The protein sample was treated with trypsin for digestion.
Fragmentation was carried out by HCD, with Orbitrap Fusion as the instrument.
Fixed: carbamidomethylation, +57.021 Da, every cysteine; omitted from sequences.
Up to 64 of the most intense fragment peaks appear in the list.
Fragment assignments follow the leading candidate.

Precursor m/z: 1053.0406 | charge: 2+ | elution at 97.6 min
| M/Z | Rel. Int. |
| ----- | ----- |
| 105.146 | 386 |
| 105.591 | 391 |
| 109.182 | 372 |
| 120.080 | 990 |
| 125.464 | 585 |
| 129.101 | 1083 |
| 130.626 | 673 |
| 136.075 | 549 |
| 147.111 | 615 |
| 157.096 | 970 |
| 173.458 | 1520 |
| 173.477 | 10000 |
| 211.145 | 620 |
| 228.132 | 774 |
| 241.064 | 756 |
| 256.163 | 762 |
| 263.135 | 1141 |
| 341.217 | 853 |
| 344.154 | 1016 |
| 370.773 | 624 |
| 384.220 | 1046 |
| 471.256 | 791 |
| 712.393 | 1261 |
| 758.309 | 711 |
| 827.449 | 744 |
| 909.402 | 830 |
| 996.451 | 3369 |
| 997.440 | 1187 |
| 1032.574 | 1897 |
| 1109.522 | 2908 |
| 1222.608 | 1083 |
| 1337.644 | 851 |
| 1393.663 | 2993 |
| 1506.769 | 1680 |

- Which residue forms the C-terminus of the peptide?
  Lysine, i.e. K.

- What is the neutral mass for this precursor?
  The neutral mass is 2104.067 Da, from (m/z − 1.00728) × 2.

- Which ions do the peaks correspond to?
  y1 +K	147.111
y9	909.402
y10 +S	996.451
y11 +L	1109.522
y12 +I	1222.608
y14 +GN	1393.663
y15 +L	1506.769
b1 +[Carbamyl]-L	157.096
b2 +V	256.163
b3 +Q	384.220
b4 +S	471.256
b6 +QL	712.393
a1	129.101
int(VQ)	228.132
int(NIL)	341.217
int(QSQ)	344.154

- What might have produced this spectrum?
  [Carbamyl]-LVQSQLGNILSDTDSSSAVK
Confidence: 0.85
Alternatives: none in contention